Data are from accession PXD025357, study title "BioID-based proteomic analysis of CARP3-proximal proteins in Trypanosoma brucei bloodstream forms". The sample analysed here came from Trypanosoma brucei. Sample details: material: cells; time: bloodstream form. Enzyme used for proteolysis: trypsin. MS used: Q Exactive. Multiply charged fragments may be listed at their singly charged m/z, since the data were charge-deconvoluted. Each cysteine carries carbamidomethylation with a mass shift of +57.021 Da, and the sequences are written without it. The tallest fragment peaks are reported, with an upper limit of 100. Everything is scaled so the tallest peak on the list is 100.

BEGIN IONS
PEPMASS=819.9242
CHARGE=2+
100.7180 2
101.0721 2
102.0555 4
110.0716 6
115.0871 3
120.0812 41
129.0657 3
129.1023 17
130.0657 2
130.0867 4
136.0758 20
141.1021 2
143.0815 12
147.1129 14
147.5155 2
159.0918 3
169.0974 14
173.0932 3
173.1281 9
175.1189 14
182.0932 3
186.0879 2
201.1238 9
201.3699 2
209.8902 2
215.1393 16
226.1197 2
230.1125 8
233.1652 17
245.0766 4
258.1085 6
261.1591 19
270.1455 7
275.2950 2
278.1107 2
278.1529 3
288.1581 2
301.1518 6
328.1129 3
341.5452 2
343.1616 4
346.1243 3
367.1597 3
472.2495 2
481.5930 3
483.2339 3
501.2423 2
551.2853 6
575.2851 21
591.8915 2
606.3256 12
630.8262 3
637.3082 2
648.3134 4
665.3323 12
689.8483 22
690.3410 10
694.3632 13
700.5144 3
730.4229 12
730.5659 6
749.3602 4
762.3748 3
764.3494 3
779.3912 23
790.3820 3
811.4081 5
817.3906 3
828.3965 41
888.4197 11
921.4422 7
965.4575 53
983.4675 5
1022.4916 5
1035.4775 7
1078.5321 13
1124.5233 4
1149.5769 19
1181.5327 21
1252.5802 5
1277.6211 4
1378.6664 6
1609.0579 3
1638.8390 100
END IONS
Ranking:
1. FLTQALHYNTGFAR, 0.99
Mods: none
Monoisotopic mass: 1637.8314 Da
Mass error: +1.5 ppm
Intensity explained: 58%
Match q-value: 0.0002
Source protein: Guide RNA binding protein (Tb11.01.4860, Q382K8)
Position in protein: 208-221
Stretches of unproven order: F1-L2, T10-A13
What each peak is: y1 at 175.1189, y5 at 551.2853, y6 at 665.3323, y7 at 828.3965, y8 at 965.4575, y8^2 at 483.2339, y9 at 1078.5321, y10 at 1149.5769, y10^2 at 575.2851, y11 at 1277.6211, y12 at 1378.6664, y12^2 at 689.8483, b2 at 261.1591, y6-NH3 at 648.3134, b4-H2O at 472.2495, a2 at 233.1652, precursor-NH3^2 at 811.4081, precursor at 1638.8390, int LT at 215.1393, int TQ at 230.1125, int YN at 278.1107, int TQA at 301.1518, imm Q at 101.0721, imm H at 110.0716, imm F at 120.0812, imm Y at 136.0758